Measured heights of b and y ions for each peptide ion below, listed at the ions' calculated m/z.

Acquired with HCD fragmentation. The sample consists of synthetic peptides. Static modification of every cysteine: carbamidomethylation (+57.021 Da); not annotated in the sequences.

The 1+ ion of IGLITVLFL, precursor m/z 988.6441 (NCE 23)
498.329 , 9 = b5
592.370 , 13 = y5
597.397 , 100 = b6
710.481 , 79 = b7
857.549 , 57 = b8

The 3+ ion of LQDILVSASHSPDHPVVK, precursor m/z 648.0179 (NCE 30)
147.113 , 10 = y1
242.150 , 60 = b2
246.181 , 18 = y2
357.177 , 63 = b3
442.302 , 44 = y4
470.261 , 11 = b4
508.270 , 3 = y9++
551.786 , 5 = y10++
579.361 , 30 = y5
587.304 , 3 = y11++
630.820 , 32 = y12++
680.354 , 33 = y13++
682.346 , 3 = b13++
736.896 , 53 = y14++
791.441 , 32 = y7
793.438 , 24 = y15++
850.952 , 100 = y16++
878.473 , 29 = y8
914.981 , 9 = y17++
1015.532 , 16 = y9
1102.564 , 15 = y10
1173.601 , 4 = y11
1260.633 , 22 = y12
1359.702 , 4 = y13

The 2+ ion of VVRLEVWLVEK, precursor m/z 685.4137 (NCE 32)
147.113 , 52 = y1
199.144 , 2 = b2
276.155 , 61 = y2
355.245 , 6 = b3
375.224 , 35 = y3
441.763 , 20 = b7++
468.329 , 2 = b4
488.308 , 12 = y4
498.305 , 24 = b8++
547.840 , 3 = b9++
597.372 , 16 = b5
612.361 , 1 = b10++
635.880 , 1 = y10++
674.387 , 7 = y5
696.440 , 33 = b6
773.456 , 4 = y6
882.520 , 73 = b7
902.498 , 3 = y7
995.604 , 100 = b8
1015.582 , 5 = y8
1094.672 , 61 = b9
1171.683 , 1 = y9
1223.715 , 39 = b10